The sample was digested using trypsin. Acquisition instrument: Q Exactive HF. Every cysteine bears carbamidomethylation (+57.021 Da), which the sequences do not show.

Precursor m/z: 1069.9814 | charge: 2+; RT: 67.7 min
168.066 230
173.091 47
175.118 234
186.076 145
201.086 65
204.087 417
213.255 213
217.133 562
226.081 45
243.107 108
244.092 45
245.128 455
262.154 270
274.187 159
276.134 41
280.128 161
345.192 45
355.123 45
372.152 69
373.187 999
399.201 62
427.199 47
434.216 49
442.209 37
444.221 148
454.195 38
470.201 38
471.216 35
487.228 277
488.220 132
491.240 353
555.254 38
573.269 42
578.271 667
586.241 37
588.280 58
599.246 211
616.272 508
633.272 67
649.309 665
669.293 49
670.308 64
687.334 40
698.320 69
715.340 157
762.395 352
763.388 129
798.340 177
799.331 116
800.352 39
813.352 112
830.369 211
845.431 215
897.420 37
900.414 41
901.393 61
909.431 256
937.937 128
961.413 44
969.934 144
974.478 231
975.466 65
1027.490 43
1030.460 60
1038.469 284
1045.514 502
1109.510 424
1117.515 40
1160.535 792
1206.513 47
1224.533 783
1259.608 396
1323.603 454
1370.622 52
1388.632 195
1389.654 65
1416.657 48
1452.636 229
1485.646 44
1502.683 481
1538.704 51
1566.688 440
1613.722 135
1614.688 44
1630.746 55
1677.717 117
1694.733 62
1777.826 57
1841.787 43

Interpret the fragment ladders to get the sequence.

Precursor (2+) at m/z 1069.9814: neutral mass 2137.948 Da.

y series, C-terminal end first, starting from the mass of water plus a proton (19.018):
y1 175.118: +156.100 = R
y2 274.187: +99.069 = V
y3 434.216: +160.029 = C(+57.02)
y4 491.240: +57.024 = G
y5 578.271: +87.031 = S
y6 649.309: +71.038 = A
y7 762.395: +113.086 = L/I
y8 909.431: +147.036 = M(+15.99)
y9 1038.469: +129.038 = E
y10 1109.510: +71.041 = A
y11 1224.533: +115.023 = D
y12 1323.603: +99.070 = V
y13 1452.636: +129.033 = E
y14 1566.688: +114.052 = N
y15 1694.733: +128.045 = Q
y16 1841.787: +147.054 = F
Step from the last y ion to MH+: 297.17 = residues left unassigned

From a start of one proton (1.007), the b ions read from the N-terminal end:
b2 201.086: +200.079 = possibly A + E
b 573.269: +372.183 = residues left unassigned
b 1030.460: +457.191 = residues left unassigned

Joining the ladders at b 201.086 and y 1841.787: 97.09 = P

These singly charged ions give only part of the sequence: <200.079>PFQNEVDAEM(+15.99)LASGCVR. L is written for L/I.

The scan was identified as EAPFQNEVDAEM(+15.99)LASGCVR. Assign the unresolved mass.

200.079 Da is EA, whose residues add up to 200.080.
The whole peptide comes to 2137.941 Da, against 2137.948 measured.

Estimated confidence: 99%
Peak annotations:
m/z 173.091: a(2)
m/z 175.118: y(1)
m/z 201.086: b(2)
m/z 217.133: PF-CO internal
m/z 226.081: NE-H2O internal
m/z 243.107: QN internal
m/z 244.092: NE internal
m/z 245.128: PF internal
m/z 274.187: y(2)
m/z 276.134: FQ internal
m/z 280.128: b(3)-H2O
m/z 372.152: QNE internal
m/z 373.187: PFQ internal
m/z 427.199: b(4)-H2O
m/z 434.216: y(3)
m/z 444.221: APFQ internal
m/z 471.216: QNEV internal
m/z 487.228: PFQN internal
m/z 491.240: y(4)
m/z 555.254: y(10) 2+
m/z 573.269: b(5)
m/z 578.271: y(5)
m/z 616.272: PFQNE internal
m/z 649.309: y(6)
m/z 669.293: b(6)-H2O
m/z 715.340: PFQNEV internal
m/z 762.395: y(7)
m/z 798.340: b(7)-H2O
m/z 799.331: b(7)-NH3
m/z 845.431: y(8)-CH4SO
m/z 897.420: b(8)-H2O
m/z 909.431: y(8)
m/z 937.937: y(17)-CH4SO 2+
m/z 961.413: y(17)-NH3 2+
m/z 969.934: y(17) 2+
m/z 974.478: y(9)-CH4SO
m/z 1030.460: b(9)
m/z 1038.469: y(9)
m/z 1045.514: y(10)-CH4SO
m/z 1109.510: y(10)
m/z 1160.535: y(11)-CH4SO
m/z 1206.513: y(11)-H2O
m/z 1224.533: y(11)
m/z 1259.608: y(12)-CH4SO
m/z 1323.603: y(12)
m/z 1452.636: y(13)
m/z 1502.683: y(14)-CH4SO
m/z 1566.688: y(14)
m/z 1630.746: y(15)-CH4SO
m/z 1677.717: y(15)-NH3
m/z 1694.733: y(15)
m/z 1777.826: y(16)-CH4SO
m/z 1841.787: y(16)